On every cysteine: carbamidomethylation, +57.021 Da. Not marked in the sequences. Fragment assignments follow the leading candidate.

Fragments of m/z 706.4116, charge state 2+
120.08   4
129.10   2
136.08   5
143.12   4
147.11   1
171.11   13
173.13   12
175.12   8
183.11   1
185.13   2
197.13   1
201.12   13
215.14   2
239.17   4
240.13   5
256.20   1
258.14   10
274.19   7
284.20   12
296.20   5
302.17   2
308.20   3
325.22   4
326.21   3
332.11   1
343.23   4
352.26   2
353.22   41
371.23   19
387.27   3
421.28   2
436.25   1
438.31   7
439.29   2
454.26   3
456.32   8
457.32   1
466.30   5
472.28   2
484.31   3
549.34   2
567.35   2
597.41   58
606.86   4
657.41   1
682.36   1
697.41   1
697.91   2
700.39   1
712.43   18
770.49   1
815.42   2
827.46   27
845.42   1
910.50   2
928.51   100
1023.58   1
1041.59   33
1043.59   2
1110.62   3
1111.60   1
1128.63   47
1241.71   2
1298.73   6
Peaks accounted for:
y1 175.12
y2 274.19
y3 387.27
y5 597.41
y6 712.43
y7 827.46
y8 928.51
y9 1041.59
y10 1128.63
y11 1241.71
y12 1298.73
b2 171.11
b3 284.20
b4 371.23
b5 484.31
b7 700.39
b8 815.42
y8-H2O 910.50
y9-H2O 1023.58
y10-H2O 1110.62
y10-NH3 1111.60
b4-H2O 353.22
b5-H2O 466.30
b6-H2O 567.35
a2 143.12
a3 256.20
a4 343.23
a5 456.32
parent-H2O++ 697.41
int LS-CO 173.13
int LS-H2O 183.11
int IT-H2O 197.13
int LS 201.12
int IT 215.14
int GLS-H2O 240.13
int GLS 258.14
int SIT 302.17
int TDD 332.11
parent-H2O++ M+1 697.91
Ranking:
1. LGLSITDDPLIVR, near certain
Modifications: none; Calculated mass: 1410.8082 Da; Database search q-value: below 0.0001; Stretches of unproven order: P9-L10

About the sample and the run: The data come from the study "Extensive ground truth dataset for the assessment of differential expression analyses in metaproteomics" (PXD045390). For digestion, trypsin was used. Spectra from Orbitrap Exploris 480, fragmentation method HCD.